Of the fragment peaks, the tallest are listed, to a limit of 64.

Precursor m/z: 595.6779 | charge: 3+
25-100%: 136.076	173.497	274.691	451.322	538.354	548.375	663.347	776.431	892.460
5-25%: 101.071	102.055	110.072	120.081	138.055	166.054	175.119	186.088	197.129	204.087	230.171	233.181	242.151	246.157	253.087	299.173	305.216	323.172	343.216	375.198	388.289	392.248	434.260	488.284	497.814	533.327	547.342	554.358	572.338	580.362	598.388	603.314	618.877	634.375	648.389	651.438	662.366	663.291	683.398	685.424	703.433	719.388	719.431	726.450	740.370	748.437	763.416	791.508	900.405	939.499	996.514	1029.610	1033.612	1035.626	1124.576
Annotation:
y(1) 451.322
y(2) 548.375
b(4) 776.431
Imm-Y 136.076
b(3) 663.347
y(2)^2+ 274.691
intact tag 305.216
Imm-Q 101.071
b(7) 1124.576
b(6) 996.514
a(4) 748.437
internal GQL 299.173
b(5) 939.499
Peptide: (tmtpro)-PTC(cam)LYGQLPK(tmtpro)
Probability: 99%
Modified residues: a TMTpro tag on the N-terminus, carbamidomethylation on C3 and a TMTpro tag on K10
Calculated mass: 1784.0152 Da
Error: -1.8 ppm
Bond coverage: 7 of 9
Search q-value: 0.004
Measured neutral mass: 1784.012 Da
Order not shown by the fragments: P1-C3

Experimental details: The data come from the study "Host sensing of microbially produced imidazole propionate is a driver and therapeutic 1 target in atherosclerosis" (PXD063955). The sample comes from Mus musculus. enzyme=trypsin. These are HCD spectra acquired on Orbitrap Fusion.